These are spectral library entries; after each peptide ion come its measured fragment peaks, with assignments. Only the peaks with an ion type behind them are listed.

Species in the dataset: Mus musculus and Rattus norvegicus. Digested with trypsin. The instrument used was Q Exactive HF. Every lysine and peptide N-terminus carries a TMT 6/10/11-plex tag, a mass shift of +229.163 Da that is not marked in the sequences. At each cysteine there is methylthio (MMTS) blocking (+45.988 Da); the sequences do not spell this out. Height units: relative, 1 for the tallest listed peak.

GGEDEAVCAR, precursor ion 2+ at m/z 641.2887
[1036.422,0.12](b(8)) [887.426,0.24](b(7)) [859.431,0.06](a(7)) [809.320,0.05](y(7))
[788.357,0.34](b(6)) [717.319,0.41](b(5)) [694.298,0.30](y(6)) [689.325,0.13](a(5))
[588.279,0.76](b(4)) [565.254,0.15](y(5)) [473.252,0.10](b(3)) [378.124,0.11](y(3)-NH3)
[344.210,0.05](b(2)) [287.189,0.10](b(1)) [230.169,1.00](cleaved tag) [229.128,0.06](y(2)-NH3)
[175.118,0.47](y(1)) [158.091,0.25](y(1)-NH3) [112.086,0.12](imm R-NH3)
How sure: almost certain, 99%